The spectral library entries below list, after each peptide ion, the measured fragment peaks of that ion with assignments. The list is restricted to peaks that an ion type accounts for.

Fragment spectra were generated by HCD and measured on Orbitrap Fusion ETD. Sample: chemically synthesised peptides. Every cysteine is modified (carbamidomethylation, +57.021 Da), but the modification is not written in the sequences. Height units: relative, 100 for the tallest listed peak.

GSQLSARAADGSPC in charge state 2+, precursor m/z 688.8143
101.070=3.6 [Imm-Q]
179.048=13.5 [y1+]
185.092=2.5 [internal SP]
276.101=100.0 [y2+]
363.135=2.9 [y3+]
679.811=4.6 [prec-H2O++]
842.442=3.6 [b9+]
904.409=3.3 [y9+]
957.472=13.2 [b10+]
991.420=11.8 [y10+]
1073.532=18.8 [a12+]
1083.511=15.1 [b12-H2O+]
1101.526=64.9 [b12+]
1104.515=7.9 [y11+]
Estimated probability: 0.99

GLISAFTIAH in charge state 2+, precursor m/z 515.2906
110.071=10.6 [Imm-H]
120.081=18.3 [Imm-F]
143.118=45.3 [a2+]
156.077=31.4 [y1+]
157.133=1.7 [internal IA-CO]
171.112=27.4 [b2+]
173.128=10.8 [internal IS-CO]
183.112=3.9 [internal IS-H2O]
185.128=1.6 [internal IA]
197.127=3.6 [internal TI-H2O]
199.180=5.6 [internal LI-CO]
201.123=19.4 [internal IS]
215.139=2.1 [internal TI]
227.114=39.0 [y2+]
227.174=3.9 [internal LI]
284.196=13.7 [b3+]
306.146=1.6 [internal SAF]
320.160=2.0 [internal AFT]
340.197=13.8 [y3+]
353.218=4.4 [b4-H2O+]
371.227=6.4 [b4+]
407.193=8.5 [internal SAFT]
424.255=3.4 [b5-H2O+]
430.239=4.2 [y8++]
433.243=3.9 [internal AFTI]
441.246=17.8 [y4+]
570.305=1.7 [y5-H2O+]
588.314=36.7 [y5+]
659.351=38.8 [y6+]
728.370=13.1 [y7-H2O+]
746.382=100.0 [y7+]
841.464=1.9 [y8-H2O+]
859.467=22.6 [y8+]
Estimated probability: 0.99

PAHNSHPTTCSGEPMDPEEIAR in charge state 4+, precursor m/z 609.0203
102.055=7.7 [Imm-E]
110.071=9.3 [Imm-H]
169.096=6.0 [b2+]
175.119=7.6 [y1+]
187.071=6.9 [internal GE]
199.105=4.4 [internal PT]
227.102=19.8 [internal EP]
300.155=8.3 [internal PTT]
306.153=5.3 [b3+]
344.127=55.2 [internal PMD]
348.690=6.0 [y6-H2O++]
357.693=68.6 [y6++]
488.283=22.0 [y4+]
529.252=31.7 [y9++]
617.324=7.7 [y5+]
624.263=35.6 [b12++]
626.280=9.1 [b6-H2O+]
644.281=19.9 [b6+]
679.782=9.6 [b13-H2O++]
688.784=94.5 [b13++]
714.378=100.0 [y6+]
829.397=40.6 [y7+]
960.454=18.4 [y8+]
1057.500=19.2 [y9+]
Estimated probability: 0.99

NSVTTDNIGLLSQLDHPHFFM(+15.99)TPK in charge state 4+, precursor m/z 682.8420
110.071=5.4 [Imm-H]
120.081=22.2 [Imm-F]
129.102=9.1 [y1-H2O+]
147.113=10.4 [y1+]
174.087=16.8 [a2+]
201.123=12.6 [internal VT]
202.082=29.3 [b2+]
217.082=4.4 [internal TD]
230.077=4.8 [internal DN]
242.150=4.8 [internal QL]
244.164=16.9 [y2+]
283.140=13.8 [b3-H2O+]
301.151=21.5 [b3+]
331.124=5.7 [internal TDN]
432.174=5.8 [internal TTDN]
510.752=8.6 [y8++]
570.274=4.3 [y9-H2O++]
579.285=11.4 [y9++]
636.787=4.7 [y10++]
693.344=14.2 [y11++]
714.308=5.0 [b7-H2O+]
732.310=5.5 [b7+]
748.849=9.5 [y12-NH3++]
757.369=9.3 [y12++]
768.880=12.3 [y13-CH4SO++]
791.875=5.0 [y13-H2O++]
800.883=75.9 [y13++]
825.429=11.5 [y14-CH4SO++]
848.921=4.3 [y14-NH3++]
857.424=50.3 [y14++]
884.418=5.1 [b9-H2O+]
902.442=5.0 [b9+]
910.475=25.2 [y16-CH4SO++]
913.959=17.7 [y15++]
923.450=5.4 [y7+]
933.469=13.7 [y16-H2O++]
942.477=100.0 [y16++]
999.022=13.8 [y17++]
1020.499=20.9 [y8+]
1056.020=4.7 [y18++]
1056.534=10.2 [y18++ M+1]
1113.556=10.4 [y19++]
1157.550=9.4 [y9+]
Estimated probability: 0.99

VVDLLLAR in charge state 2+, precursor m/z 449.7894
157.133=3.5 [internal LA-CO]
158.092=1.1 [y1-NH3+]
171.149=54.1 [a2+]
175.118=9.1 [y1+]
185.128=4.3 [internal LA]
199.144=15.0 [b2+]
199.178=4.7 [internal LL-CO]
227.175=3.0 [internal LL]
246.155=2.6 [y2+]
314.170=13.1 [b3+]
328.186=1.1 [internal VDL]
342.204=5.9 [internal DLL]
359.240=9.7 [y3+]
455.287=3.2 [internal DLLL]
472.323=16.9 [y4+]
585.408=20.6 [y5+]
683.408=1.0 [y6-NH3+]
700.434=100.0 [y6+]
799.504=16.7 [y7+]
800.496=3.8 [y7+ M+1]
Estimated probability: 0.99